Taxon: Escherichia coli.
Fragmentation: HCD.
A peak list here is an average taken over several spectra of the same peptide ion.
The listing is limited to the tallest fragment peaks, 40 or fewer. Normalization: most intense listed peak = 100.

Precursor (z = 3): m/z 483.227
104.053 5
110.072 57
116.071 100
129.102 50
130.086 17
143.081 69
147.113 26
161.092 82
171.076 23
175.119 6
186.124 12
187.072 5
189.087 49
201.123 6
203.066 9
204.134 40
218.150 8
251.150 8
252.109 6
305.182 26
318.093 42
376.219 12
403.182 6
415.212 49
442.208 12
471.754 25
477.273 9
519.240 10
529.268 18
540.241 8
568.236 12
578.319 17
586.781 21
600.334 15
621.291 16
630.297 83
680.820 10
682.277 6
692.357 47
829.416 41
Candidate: STSDDIHNTTATGK, firm, 99%
PTMs: none | Chemical formula: C57H94N18O26 | Share of listed intensity explained: 74% | Source protein: Catalase-peroxidase (katG, P13029)
Matched peaks: 147.113 = y1 | 204.134 = y2 | 305.182 = y3 | 376.219 = y4 | 578.319 = y6 | 692.357 = y7 | 829.416 = y8 | 415.212 = y8(2+) | 471.754 = y9(2+) | 529.268 = y10(2+) | 586.781 = y11(2+) | 630.297 = y12(2+) | 680.820 = y13(2+) | 189.087 = b2 | 129.102 = y1-18 | 130.086 = y1-17 | 186.124 = y2-18 | 621.291 = y12-18(2+) | 171.076 = b2-18 | 161.092 = a2 | 203.066 = int SD | 251.150 = int IH | 252.109 = int HN | 318.093 = int SDD | 110.072 = imm H